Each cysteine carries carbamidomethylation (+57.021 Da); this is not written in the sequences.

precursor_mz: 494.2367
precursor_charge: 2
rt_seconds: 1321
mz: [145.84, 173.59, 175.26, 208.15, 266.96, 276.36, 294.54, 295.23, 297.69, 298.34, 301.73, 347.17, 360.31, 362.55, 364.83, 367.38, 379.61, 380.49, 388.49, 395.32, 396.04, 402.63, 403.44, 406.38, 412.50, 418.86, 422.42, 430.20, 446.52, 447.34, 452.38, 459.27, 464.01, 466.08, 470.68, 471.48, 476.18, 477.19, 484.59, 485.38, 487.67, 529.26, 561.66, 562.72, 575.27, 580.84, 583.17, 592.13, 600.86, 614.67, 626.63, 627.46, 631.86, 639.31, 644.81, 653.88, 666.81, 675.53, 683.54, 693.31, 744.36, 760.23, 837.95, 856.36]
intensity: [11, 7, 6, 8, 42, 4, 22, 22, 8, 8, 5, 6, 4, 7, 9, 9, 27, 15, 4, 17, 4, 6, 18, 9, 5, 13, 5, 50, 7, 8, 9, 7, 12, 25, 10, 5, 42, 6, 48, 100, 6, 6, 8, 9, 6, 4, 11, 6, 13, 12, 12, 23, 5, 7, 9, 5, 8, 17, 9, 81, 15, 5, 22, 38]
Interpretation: MYTMSNIK (prob. 85%)
Formula: C42H70N10O13S2 | Precursor mass error: +2.3 ppm | Explained intensity: 31% | Protein match: Helix-turn-helix protein (C8U37_104135, A0A2T5INV2) | Residues: 1-8 | Taxon: Trichococcus patagoniensis | Stretches of unproven order: M4-K8
Assignments:
ion	m/z
y6	693.31
y6++	347.17
y7	856.36
b2	295.23
b3	396.04
y5-NH3	575.27
a2	266.96
precursor-H2O++	485.38

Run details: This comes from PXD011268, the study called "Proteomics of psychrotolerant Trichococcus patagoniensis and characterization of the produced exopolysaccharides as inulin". The sample comes from Trichococcus patagoniensis. The proteins had been digested by trypsin. Instrument and fragmentation method: LTQ Orbitrap, CID. MS2 resolution: low (0.5 m/z tolerance).